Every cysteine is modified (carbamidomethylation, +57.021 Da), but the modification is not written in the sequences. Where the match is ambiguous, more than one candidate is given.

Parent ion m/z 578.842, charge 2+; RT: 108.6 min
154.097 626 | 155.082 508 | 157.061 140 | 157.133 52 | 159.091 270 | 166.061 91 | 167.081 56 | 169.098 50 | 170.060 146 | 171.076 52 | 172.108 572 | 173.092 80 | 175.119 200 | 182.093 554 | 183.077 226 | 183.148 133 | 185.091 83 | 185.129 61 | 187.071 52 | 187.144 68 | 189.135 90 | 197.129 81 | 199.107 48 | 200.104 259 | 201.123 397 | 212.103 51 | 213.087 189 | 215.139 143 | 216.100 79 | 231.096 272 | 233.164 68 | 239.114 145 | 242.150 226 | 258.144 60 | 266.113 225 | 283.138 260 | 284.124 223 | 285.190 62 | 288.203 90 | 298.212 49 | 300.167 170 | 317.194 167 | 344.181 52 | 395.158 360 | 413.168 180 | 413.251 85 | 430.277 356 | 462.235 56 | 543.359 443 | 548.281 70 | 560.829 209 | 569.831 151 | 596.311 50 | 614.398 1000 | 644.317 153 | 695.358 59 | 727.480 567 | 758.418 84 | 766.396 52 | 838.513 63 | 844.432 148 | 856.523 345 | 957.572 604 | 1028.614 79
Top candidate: QATELALLQR(me) - strong
Mods: methylation on R10; Share of listed intensity explained: 63%; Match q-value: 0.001; Protein: Rho guanine nucleotide exchange factor 2 (Arhgef2, Q60875); Position in protein: 799-808; Organism: Mus musculus; Measured neutral mass: 1155.669 Da
Marked peaks: 155.082 -> int(AT-H2O), 157.133 -> int(LA-CO), 172.108 -> a2, 173.092 -> int(AT), 182.093 -> b2-H2O, 183.077 -> b2-NH3, 185.129 -> int(LA), 189.135 -> y1, 200.104 -> b2, 213.087 -> int(TE-H2O), 231.096 -> int(TE), 242.150 -> int(LQ), 283.138 -> b3-H2O, 284.124 -> b3-NH3, 298.212 -> int(LAL), 300.167 -> y2-NH3, 317.194 -> y2, 344.181 -> int(TEL), 413.168 -> b4-NH3, 413.251 -> y3-NH3, 430.277 -> y3, 543.359 -> y4, 569.831 -> precursor-H2O++, 596.311 -> b6-H2O, 614.398 -> y5, 727.480 -> y6, 838.513 -> y7-H2O, 856.523 -> y7, 957.572 -> y8, 1028.614 -> y9

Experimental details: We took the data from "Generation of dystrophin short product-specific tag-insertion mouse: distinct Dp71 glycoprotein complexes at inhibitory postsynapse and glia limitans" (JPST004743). The sample was sourced from Mus musculus. The peptides result from digestion with trypsin. MS instrument: Q Exactive | fragmentation: HCD.